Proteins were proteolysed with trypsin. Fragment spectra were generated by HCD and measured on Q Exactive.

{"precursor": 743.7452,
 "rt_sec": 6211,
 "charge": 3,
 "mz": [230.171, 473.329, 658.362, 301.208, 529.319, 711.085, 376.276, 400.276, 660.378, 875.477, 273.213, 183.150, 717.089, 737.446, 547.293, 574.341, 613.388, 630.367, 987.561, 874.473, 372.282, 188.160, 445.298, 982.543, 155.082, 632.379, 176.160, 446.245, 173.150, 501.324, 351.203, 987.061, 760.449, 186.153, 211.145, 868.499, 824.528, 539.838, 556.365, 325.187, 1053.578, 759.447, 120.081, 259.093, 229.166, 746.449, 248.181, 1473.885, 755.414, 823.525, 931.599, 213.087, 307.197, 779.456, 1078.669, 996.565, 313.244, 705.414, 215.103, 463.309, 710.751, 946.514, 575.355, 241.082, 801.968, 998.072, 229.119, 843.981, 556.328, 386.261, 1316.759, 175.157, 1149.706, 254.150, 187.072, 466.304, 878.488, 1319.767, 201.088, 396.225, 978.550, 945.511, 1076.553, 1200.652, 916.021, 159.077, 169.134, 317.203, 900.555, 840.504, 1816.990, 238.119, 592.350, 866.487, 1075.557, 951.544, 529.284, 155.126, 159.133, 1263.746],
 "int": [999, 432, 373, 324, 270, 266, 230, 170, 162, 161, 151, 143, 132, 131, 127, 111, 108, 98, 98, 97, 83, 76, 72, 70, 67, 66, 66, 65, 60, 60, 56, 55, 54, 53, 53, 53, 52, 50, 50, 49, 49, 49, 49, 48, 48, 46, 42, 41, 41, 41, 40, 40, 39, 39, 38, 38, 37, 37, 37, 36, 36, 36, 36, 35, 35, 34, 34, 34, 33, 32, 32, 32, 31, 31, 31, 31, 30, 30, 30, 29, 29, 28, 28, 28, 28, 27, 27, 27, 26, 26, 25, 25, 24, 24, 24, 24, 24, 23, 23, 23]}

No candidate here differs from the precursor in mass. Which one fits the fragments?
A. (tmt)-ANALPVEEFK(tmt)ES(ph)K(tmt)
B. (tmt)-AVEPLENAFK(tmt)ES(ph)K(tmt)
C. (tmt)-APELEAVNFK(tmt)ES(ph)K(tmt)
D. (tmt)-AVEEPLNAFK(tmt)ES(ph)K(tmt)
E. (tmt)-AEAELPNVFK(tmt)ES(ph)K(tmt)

D
Matched b and y ions by option: 6 for A, 10 for B, 6 for C, 12 for D and 6 for E.

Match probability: 99%
Assigned peaks: 376.276 y1 | 301.208 b1 | 400.276 b2 | 529.319 b3 | 658.362 b4 | 755.414 b5 | 868.499 b6 | 982.543 b7 | 1053.578 b8 | 1200.652 b9 | 779.456 b10^2+ | 843.981 b11^2+ | 445.298 y2-H3PO4 | 574.341 y3-H3PO4 | 931.599 y4-H3PO4 | 466.304 y4-H3PO4^2+ | 1078.669 y5-H3PO4 | 539.838 y5-H3PO4^2+ | 1149.706 y6-H3PO4 | 575.355 y6-H3PO4^2+ | 1263.746 y7-H3PO4 | 632.379 y7-H3PO4^2+ | 1473.885 y9-H3PO4 | 737.446 y9-H3PO4^2+ | 801.968 y10-H3PO4^2+ | 866.487 y11-H3PO4^2+ | 916.021 y12-H3PO4^2+ | 878.488 b12-H3PO4^2+ | 273.213 a1 | 372.282 a2 | 501.324 a3 | 630.367 a4 | 840.504 a6 | 711.085 precursor-H3PO4^3+ | 325.187 internal PLN | 396.225 internal PLNA | 705.414 internal AFK(tmt)E | 900.555 internal PLNAFK(tmt) | 120.081 immonium F | 230.171 cleaved tag